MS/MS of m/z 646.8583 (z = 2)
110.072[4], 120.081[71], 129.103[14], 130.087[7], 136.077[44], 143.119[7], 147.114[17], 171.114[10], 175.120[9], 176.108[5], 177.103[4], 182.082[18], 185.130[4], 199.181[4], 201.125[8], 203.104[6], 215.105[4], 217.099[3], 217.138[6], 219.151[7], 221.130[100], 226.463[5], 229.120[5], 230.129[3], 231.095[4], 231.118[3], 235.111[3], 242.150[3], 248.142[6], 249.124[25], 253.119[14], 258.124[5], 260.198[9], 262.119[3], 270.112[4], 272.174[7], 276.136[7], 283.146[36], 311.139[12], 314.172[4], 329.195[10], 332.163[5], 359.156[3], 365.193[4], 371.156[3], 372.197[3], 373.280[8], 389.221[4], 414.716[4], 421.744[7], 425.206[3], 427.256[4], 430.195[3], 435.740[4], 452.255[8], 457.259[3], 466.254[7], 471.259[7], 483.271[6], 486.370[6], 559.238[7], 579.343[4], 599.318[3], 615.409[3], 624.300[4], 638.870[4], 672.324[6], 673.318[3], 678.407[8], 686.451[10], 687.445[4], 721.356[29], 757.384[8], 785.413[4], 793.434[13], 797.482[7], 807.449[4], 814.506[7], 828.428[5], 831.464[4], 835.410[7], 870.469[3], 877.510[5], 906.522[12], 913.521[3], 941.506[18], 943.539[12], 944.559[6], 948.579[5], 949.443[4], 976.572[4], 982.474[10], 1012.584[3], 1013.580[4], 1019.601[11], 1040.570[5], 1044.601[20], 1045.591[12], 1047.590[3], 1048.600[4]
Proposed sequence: TFTEQAEILLK
Chance of being right: 0.99
Could also be: none in contention
Mods: none
Precursor error: -0.2 ppm
Share of listed intensity explained: 37%
Bond coverage: 9 of 10
Observed mass: 1291.702 Da
Labelled peaks: 120.081 [imm. F]; 129.103 [y1-18]; 130.087 [y1-17]; 147.114 [y1]; 221.130 [a2]; 249.124 [b2]; 260.198 [y2]; 314.172 [internal AEI]; 332.163 [b3-18]; 359.156 [internal TEQ]; 373.280 [y3]; 427.256 [internal AEIL]; 430.195 [internal TEQA]; 486.370 [y4]; 615.409 [y5]; 686.451 [y6]; 797.482 [y7-17]; 814.506 [y7]; 943.539 [y8]; 1044.601 [y9]
Apparently also in the isolation window: FYFNPGDTGFK (2+, m/z 646.80): 311.139 [b2]; 452.255 [y4]; 624.300 [y6]; 721.356 [y7]; 982.474 [y9]

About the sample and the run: Digestion of the proteins employed trypsin. Fragmented by HCD.